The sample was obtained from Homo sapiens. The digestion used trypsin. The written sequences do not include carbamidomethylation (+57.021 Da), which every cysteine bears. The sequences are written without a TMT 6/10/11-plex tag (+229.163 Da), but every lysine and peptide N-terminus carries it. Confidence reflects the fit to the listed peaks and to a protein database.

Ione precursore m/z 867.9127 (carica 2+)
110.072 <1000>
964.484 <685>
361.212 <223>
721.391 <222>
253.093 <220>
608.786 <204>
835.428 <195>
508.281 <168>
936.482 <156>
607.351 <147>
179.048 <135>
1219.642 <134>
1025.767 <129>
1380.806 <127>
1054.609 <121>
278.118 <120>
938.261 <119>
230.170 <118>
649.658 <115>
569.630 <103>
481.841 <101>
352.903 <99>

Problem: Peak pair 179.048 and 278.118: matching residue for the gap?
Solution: Gap 99.070: valine (V), residue mass 99.068.

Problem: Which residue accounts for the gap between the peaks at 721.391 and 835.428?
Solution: The separation is 114.037, consistent with asparagine (N) at residue mass 114.043.

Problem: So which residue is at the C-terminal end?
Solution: C, that is, cysteine.

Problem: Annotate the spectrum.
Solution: 179.048 -> y1, 278.118 -> y2, 361.212 -> b1, 508.281 -> b2, 607.351 -> b3, 721.391 -> b4, 835.428 -> b5, 964.484 -> b6, 608.786 -> b8 2+, 936.482 -> a6, 253.093 -> HD internal, 110.072 -> imm(H), 230.170 -> whole tag

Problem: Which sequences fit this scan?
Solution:
* MFVNNEHDLQVC: 0.99

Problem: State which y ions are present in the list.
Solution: y1 and y2.